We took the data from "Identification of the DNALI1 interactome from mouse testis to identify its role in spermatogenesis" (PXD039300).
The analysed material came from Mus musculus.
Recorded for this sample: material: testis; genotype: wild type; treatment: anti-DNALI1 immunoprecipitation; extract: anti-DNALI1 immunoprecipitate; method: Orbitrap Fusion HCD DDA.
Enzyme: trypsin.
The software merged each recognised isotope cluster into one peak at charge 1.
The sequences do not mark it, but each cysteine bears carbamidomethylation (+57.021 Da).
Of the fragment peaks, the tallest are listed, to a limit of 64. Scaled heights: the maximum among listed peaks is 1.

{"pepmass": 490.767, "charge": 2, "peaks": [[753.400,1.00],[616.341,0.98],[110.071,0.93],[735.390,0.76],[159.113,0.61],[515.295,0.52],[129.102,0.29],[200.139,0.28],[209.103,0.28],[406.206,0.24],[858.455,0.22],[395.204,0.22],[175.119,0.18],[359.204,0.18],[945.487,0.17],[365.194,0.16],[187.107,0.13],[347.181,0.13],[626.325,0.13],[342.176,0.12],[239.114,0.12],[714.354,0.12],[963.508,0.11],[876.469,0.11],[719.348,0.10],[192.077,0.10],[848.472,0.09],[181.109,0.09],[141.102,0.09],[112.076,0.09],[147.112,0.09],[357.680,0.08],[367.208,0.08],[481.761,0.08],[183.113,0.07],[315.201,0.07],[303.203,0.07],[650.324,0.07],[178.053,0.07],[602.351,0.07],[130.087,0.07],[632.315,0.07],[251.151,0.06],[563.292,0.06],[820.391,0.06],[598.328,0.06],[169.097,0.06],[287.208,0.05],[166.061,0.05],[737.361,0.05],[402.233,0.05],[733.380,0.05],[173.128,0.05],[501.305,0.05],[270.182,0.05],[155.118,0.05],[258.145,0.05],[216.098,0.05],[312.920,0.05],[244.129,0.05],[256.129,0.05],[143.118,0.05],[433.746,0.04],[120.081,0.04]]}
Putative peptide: NLHTGVPSR - confident, 99%
Molecular formula: C41H69N15O13
Share of listed intensity explained: 56%
Backbone bonds with an ion: 6 of 8
From protein: Immunoglobulin kappa chain variable 15-103 (Igkv15-103, A0A140T8P3)
Residues: 73-81
Peptide ends: one end was not made by the enzyme
Fragment ions: immonium H = 110.071 | y1 = 175.119 | a2 = 200.139 | internal HT = 239.114 | internal LH = 251.151 | internal TGV = 258.145 | y3-NH3 = 342.176 | b3-H2O = 347.181 | y3 = 359.204 | b3 = 365.194 | internal HTGV = 395.204 | y8(2+) = 433.746 | precursor-H2O(2+) = 481.761 | y5 = 515.295 | y6-H2O = 598.328 | y6 = 616.341 | y7-H2O = 735.390 | y7 = 753.400 | y8-H2O = 848.472